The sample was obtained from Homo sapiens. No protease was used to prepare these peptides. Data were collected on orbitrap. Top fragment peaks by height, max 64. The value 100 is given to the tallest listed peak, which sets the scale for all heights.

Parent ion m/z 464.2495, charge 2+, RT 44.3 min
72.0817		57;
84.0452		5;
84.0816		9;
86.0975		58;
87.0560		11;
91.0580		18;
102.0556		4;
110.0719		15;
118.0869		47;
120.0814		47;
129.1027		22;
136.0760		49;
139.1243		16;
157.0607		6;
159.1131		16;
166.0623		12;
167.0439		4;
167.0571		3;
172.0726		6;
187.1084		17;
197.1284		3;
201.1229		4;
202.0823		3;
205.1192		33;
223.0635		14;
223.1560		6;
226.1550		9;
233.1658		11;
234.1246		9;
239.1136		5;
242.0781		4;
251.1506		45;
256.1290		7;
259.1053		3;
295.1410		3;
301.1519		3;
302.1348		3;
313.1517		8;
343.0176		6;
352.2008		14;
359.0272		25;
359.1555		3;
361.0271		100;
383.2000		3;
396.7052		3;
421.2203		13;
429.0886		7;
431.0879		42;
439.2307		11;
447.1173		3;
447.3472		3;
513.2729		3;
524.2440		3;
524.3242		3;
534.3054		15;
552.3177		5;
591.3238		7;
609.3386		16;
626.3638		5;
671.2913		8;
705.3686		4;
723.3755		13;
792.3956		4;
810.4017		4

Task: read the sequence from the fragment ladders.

The precursor appears at m/z 464.2495 with charge 2+; its neutral mass is 926.484 Da.

b ladder as read from the N-terminus, with a proton (1.007) as the base:
b2 251.1506: +250.1433 = a gap that fits H + L/I (order open)
b3 352.2008: +101.0502 = T
b4 439.2307: +87.0299 = S
b5 552.3177: +113.0870 = L/I
b6 609.3386: +57.0209 = G
b7 723.3755: +114.0369 = N
b8 810.4017: +87.0262 = S
From the last b ion to the whole peptide (MH+, less water): 99.08 = V

Putting the steps together: <gap 250.1433>TSLGNSV. This is not a full sequence. L is written for L/I.

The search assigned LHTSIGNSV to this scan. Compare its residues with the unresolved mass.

250.1433 = LH (calculated 250.143)
Peptide mass: 926.482 Da (calculated).

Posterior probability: 99%
Marked peaks: imm V at 72.0817; imm L/I at 86.0975; imm N at 87.0560; imm H at 110.0719; y1 at 118.0869; internal GN at 172.0726; y2-H2O at 187.1084; internal SI at 201.1229; internal NS at 202.0823; y2 at 205.1192; a2 at 223.1560; internal HT at 239.1136; b2 at 251.1506; internal GNS at 259.1053; y3-H2O at 301.1519; y3-NH3 at 302.1348; b3 at 352.2008; y4-NH3 at 359.1555; b8-H2O++ at 396.7052; b4-H2O at 421.2203; b4 at 439.2307; a5 at 524.3242; b5-H2O at 534.3054; b5 at 552.3177; b6-H2O at 591.3238; b6 at 609.3386; b7-H2O at 705.3686; b7 at 723.3755; b8-H2O at 792.3956; b8 at 810.4017